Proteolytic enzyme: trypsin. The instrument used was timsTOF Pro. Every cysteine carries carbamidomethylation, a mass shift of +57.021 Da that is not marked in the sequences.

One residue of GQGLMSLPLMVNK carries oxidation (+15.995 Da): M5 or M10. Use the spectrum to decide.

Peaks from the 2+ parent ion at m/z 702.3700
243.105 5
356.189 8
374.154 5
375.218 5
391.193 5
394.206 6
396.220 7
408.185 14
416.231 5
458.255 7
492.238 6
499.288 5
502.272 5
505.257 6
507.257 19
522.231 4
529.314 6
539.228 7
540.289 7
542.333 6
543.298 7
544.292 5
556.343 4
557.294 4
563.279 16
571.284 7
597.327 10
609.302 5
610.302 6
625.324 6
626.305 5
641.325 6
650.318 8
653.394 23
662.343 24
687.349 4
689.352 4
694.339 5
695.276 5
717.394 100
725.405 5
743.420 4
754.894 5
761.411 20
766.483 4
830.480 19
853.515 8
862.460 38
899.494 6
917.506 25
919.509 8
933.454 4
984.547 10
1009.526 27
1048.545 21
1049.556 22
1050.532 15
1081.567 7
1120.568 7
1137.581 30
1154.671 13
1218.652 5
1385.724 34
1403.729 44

On the basis of y4 at 507.257, y6 at 717.394 and y8 at 917.506, the site that fits is M10, not M5. Result: site M10, GQGLMSLPLM[+15.9949]VNK.

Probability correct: 99%
What each peak is:
717.394 y6
1403.729 precursor
917.506 y8
653.394 y6-CH4SO
1049.556 y9 iso1
1048.545 y9
507.257 y4
830.480 y7
984.547 y9-CH4SO
853.515 y8-CH4SO
356.189 b4
571.284 PLM[+15.9949]VN internal
899.494 y8-H2O
243.105 b3
1218.652 y11
556.343 y5-CH4SO
687.349 b7
766.483 y7-CH4SO